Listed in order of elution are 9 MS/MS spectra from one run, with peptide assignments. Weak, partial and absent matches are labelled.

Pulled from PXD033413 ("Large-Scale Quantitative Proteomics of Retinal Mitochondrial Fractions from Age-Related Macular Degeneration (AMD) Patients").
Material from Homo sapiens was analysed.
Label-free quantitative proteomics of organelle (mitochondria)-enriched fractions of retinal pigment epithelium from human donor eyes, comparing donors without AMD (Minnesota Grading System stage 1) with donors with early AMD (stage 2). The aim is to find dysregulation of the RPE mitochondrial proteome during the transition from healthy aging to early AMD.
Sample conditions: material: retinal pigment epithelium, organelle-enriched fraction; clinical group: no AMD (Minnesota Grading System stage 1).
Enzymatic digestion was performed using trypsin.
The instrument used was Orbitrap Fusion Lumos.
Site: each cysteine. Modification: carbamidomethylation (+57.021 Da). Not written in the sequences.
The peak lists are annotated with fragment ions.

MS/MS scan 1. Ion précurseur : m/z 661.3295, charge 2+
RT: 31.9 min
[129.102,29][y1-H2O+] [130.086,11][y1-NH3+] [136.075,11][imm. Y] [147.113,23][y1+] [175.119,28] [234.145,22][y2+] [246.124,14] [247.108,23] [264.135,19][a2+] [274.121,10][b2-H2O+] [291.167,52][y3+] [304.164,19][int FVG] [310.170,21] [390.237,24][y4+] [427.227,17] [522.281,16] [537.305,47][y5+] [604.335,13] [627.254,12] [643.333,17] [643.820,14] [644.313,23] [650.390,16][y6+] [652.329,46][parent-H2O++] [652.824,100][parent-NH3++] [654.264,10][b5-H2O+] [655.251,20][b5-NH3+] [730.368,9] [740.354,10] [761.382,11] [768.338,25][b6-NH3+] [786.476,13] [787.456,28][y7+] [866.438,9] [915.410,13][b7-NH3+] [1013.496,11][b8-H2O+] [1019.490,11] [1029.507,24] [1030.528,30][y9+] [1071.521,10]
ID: QYENHIFVGSK
Confidence in the match: almost certain
Precursor mass error: -1.4 ppm
Taxon: Homo sapiens

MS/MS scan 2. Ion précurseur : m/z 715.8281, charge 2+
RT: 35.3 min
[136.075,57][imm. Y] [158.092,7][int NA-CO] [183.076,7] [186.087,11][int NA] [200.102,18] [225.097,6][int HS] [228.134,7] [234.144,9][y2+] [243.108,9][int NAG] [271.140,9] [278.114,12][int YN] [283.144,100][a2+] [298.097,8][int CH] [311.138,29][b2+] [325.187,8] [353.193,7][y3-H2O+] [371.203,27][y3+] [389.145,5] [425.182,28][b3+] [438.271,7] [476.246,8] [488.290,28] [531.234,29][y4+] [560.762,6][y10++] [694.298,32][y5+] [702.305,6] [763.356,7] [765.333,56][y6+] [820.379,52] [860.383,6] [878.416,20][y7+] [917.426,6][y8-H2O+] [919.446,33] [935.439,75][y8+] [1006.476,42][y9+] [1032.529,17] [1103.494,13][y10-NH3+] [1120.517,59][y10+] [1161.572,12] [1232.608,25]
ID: FYNAGLAYCHSK
Confidence in the match: almost certain
Precursor mass error: -2.3 ppm
Taxon: Homo sapiens

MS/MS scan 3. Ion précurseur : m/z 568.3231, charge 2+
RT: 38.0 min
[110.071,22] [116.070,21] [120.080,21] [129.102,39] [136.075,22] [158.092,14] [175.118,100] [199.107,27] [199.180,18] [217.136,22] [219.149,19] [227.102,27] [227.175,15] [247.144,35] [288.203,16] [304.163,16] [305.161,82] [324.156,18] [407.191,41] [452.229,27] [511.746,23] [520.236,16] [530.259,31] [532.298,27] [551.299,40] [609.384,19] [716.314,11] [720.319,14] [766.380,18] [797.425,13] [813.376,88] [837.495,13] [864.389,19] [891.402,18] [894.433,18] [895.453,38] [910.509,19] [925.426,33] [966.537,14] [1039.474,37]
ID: none found

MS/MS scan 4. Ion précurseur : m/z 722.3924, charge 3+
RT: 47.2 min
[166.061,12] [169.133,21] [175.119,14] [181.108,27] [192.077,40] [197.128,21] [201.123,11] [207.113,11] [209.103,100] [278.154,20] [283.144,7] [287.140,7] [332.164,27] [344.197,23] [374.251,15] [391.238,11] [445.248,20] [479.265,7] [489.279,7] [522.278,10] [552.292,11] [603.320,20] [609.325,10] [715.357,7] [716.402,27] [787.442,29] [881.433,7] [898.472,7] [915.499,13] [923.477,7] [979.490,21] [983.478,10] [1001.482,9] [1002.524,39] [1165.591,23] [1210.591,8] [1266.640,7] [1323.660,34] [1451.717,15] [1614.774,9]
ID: unassigned
A peptide near this m/z would explain some peaks: AHPVFYQGTYSQALNDAKR (3+, m/z 722.69): y1+ 175.12, b2+ 209.10, y3+ 374.25, y4+ 489.28, b5+ 552.29, y5+ 603.32, b6+ 715.36, y6+ 716.40, y7+ 787.44, y8+ 915.50, b9+ 1001.48, y10+ 1165.59, y11+ 1266.64, y12+ 1323.66, y13+ 1451.72

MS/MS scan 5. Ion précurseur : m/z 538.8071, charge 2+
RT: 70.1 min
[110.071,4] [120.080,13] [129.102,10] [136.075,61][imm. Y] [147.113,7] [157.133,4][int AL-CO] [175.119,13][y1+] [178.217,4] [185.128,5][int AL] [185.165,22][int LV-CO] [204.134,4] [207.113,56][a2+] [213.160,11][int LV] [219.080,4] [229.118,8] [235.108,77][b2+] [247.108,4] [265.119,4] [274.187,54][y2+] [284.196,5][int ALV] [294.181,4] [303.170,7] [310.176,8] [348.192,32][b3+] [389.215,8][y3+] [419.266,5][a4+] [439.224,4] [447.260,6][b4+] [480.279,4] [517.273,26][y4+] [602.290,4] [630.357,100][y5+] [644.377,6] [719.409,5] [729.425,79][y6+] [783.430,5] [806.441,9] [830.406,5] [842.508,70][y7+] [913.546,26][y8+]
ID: YALVLQDVR
Confidence in the match: almost certain
Precursor mass error: -2.7 ppm
Taxon: Homo sapiens

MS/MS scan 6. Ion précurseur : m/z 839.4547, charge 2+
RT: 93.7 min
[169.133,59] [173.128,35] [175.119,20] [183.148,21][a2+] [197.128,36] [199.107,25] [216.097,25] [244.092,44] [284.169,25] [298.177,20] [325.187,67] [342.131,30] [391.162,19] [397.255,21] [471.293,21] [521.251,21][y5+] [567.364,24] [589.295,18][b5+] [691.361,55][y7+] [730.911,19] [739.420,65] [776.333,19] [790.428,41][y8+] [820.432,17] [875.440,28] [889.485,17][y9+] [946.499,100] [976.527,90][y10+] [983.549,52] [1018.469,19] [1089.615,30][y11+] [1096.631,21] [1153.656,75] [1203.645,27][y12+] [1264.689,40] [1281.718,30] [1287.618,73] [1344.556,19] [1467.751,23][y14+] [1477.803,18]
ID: IPTYNISVVGLSGTEK
Confidence in the match: almost certain
Precursor mass error: -2.2 ppm
Taxon: Homo sapiens
Probably mixed in: SLPVQGLSETVGILHK (2+, m/z 839.48): y2+ 284.17, b3+ 298.18, y3+ 397.26, y9+ 983.55, y10+ 1096.63, y11+ 1153.66

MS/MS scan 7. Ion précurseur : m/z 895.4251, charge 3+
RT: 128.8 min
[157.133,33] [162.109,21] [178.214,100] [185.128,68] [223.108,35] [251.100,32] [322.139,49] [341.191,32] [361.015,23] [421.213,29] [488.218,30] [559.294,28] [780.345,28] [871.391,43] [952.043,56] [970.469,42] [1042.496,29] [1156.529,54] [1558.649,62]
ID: not identified

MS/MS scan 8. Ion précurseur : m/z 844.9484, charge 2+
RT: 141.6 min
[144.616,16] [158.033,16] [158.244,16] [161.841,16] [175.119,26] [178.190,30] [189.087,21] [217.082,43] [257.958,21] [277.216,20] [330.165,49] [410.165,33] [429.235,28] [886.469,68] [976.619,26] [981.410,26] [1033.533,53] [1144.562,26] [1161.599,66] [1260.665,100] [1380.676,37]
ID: unassigned

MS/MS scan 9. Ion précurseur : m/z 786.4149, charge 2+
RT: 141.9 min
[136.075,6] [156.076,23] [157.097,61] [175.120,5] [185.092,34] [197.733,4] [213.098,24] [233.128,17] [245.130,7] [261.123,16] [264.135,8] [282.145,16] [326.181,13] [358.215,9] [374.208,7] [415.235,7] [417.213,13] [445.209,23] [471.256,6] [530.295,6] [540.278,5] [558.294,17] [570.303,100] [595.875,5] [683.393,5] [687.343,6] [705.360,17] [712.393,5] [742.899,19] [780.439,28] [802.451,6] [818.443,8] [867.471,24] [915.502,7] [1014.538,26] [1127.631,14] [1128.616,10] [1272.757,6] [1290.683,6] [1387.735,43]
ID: none found